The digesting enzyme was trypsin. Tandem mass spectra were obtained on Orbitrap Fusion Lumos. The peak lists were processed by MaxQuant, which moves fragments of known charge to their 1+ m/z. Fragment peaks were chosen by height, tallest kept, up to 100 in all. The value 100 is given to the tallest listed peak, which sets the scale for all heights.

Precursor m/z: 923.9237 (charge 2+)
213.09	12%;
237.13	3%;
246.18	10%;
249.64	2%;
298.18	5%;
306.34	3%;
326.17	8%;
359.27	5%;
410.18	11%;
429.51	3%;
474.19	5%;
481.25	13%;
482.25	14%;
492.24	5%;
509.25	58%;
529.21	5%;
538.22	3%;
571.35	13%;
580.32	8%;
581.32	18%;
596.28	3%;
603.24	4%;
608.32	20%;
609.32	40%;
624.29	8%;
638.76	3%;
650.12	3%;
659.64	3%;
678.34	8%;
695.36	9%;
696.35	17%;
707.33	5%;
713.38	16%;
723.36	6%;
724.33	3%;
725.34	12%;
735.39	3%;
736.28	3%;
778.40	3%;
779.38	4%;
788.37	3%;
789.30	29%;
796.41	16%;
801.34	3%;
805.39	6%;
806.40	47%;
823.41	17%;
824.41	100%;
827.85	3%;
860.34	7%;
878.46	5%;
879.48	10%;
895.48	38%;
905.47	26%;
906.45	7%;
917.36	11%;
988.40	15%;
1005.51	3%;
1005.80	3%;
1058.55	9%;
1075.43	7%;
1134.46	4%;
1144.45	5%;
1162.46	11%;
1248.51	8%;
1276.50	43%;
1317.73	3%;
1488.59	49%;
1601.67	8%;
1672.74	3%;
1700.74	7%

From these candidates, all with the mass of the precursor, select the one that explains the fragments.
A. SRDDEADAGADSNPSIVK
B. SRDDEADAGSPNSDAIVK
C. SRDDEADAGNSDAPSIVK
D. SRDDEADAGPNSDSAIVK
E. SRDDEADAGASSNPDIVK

It's E: SRDDEADAGASSNPDIVK. Series b and y, matched ions: 13 for A, 12 for B, 12 for C, 12 for D and 19 for E.

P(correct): 0.99
Fragment ions:
y2 246.18
internal PDI 326.17
y3 359.27
b4 474.19
b11-H2O^2 529.21
b11^2 538.22
y5 571.35
b5 603.24
b13^2 638.76
b15-NH3^2 736.28
b7 789.30
b16^2 801.34
b8 860.34
b9 917.36
b10 988.40
y11 1058.55
b11 1075.43
a12 1134.46
b12-H2O 1144.45
b12 1162.46
a13 1248.51
b13 1276.50
b15 1488.59
b16 1601.67
a17 1672.74
b17 1700.74